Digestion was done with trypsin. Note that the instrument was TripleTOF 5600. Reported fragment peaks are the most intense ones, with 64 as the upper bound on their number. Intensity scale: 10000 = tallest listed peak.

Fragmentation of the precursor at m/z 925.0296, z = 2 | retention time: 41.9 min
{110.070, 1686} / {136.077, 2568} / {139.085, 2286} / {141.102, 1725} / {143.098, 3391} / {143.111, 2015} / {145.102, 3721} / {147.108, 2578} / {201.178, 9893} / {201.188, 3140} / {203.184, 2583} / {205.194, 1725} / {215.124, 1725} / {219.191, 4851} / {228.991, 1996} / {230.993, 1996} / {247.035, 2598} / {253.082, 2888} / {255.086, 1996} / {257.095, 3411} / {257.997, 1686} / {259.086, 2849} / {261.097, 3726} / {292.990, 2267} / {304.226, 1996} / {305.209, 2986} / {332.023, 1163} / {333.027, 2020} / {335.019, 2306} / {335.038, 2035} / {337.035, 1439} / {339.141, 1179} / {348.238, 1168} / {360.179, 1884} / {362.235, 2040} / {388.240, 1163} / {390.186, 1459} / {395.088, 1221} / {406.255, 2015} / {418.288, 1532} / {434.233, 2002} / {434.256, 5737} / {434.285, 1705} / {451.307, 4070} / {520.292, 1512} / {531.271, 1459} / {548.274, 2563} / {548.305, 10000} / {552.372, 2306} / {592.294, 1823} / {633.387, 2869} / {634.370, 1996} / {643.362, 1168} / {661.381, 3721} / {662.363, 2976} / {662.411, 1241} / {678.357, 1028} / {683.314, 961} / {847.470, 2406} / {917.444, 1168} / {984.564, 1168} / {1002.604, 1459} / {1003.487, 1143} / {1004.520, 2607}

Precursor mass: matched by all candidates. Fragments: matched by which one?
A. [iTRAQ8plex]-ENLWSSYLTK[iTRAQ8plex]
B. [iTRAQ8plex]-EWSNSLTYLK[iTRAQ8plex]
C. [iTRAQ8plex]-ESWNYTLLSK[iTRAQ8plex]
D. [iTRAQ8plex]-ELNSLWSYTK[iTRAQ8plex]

A. Matched b and y fragment ions: 5 for A, 1 for B, 1 for C and 3 for D.

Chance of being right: 0.99
Marked peaks: imm. Y at 136.077, b1 at 434.256, b2-NH3 at 531.271, b2 at 548.305, y2 at 552.372, a3 at 633.387, b3 at 661.381, b4 at 847.470, y6-H2O at 984.564, y6 at 1002.604, b6-NH3 at 1004.520